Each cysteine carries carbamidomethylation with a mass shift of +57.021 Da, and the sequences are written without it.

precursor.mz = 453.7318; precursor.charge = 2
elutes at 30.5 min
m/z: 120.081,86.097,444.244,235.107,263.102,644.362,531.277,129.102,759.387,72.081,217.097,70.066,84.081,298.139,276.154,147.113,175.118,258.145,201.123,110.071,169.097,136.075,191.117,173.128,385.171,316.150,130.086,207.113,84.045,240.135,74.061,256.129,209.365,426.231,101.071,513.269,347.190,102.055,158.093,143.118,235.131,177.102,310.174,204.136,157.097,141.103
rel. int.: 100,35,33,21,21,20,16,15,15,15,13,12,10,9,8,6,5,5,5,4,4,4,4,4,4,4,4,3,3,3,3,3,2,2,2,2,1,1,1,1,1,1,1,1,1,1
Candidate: FDLSPAEK 99%
Calculated mass: 905.4494 Da
Error: -0.4 ppm
Bonds covered: 7 of 7
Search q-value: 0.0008
Observed mass: 905.449 Da
Order taken from the database: none
Interpreted peaks:
m/z 70.066: immonium P
m/z 84.045: immonium E-18
m/z 84.081: immonium K-17
m/z 86.097: immonium L/I
m/z 102.055: immonium E
m/z 120.081: immonium F
m/z 129.102: y(1)-18
m/z 130.086: y(1)-17
m/z 141.103: internal-PA-28
m/z 147.113: y(1)
m/z 169.097: internal-PA
m/z 173.128: internal-LS-28
m/z 201.123: internal-LS
m/z 235.107: a(2)
m/z 256.129: internal-SPA
m/z 258.145: y(2)-18
m/z 263.102: b(2)
m/z 276.154: y(2)
m/z 298.139: internal-PAE
m/z 316.150: internal-DLS
m/z 347.190: y(3)
m/z 385.171: internal-SPAE
m/z 426.231: y(4)-18
m/z 444.244: y(4)
m/z 513.269: y(5)-18
m/z 531.277: y(5)
m/z 644.362: y(6)
m/z 759.387: y(7)

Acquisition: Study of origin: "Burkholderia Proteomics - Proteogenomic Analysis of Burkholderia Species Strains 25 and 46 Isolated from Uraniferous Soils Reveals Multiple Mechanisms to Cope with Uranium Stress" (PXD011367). Sample organism: Burkholderia sp. H5.7(2011). Sample details: strain: SRS-46; genome: SAMN08567954; material: cells; treatment: uranyl nitrate; dose: 1000 µM uranium; time: 1 day; medium: 4 M medium with 0.04% yeast extract. The digesting enzyme was trypsin. For these measurements the instrument was Q Exactive.